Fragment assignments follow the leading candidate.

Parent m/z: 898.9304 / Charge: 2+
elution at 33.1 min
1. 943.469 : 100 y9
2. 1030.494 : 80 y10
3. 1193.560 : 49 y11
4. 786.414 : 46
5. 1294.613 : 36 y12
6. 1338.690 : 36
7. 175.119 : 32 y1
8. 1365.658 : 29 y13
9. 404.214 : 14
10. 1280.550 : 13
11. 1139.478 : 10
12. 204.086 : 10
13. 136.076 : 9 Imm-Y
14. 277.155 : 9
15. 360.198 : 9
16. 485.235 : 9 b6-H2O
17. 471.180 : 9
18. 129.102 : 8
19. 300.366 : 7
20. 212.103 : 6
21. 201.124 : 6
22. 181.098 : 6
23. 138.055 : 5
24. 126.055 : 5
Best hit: SSSGLATYSPPMGAVSER - probable
Calculated monoisotopic mass: 1795.8411 Da
Precursor mass error: +2.9 ppm
Explained intensity: 63%
Bond coverage: 6 of 17
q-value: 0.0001
Source protein: Neurofibromin (Nf1, Q04690)
Position in protein: 858-875
Protein's organism: Mus musculus
Order taken from the database: S1-L5, P10-E17

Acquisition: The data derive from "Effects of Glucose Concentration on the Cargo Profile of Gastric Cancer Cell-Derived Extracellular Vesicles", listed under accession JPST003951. The sample is from Mus musculus. Conditions of this sample: strain: GAN-KP gastric cancer cells; material: extracellular vesicles from conditioned medium. Proteolysis was carried out with trypsin. Spectra from Q Exactive.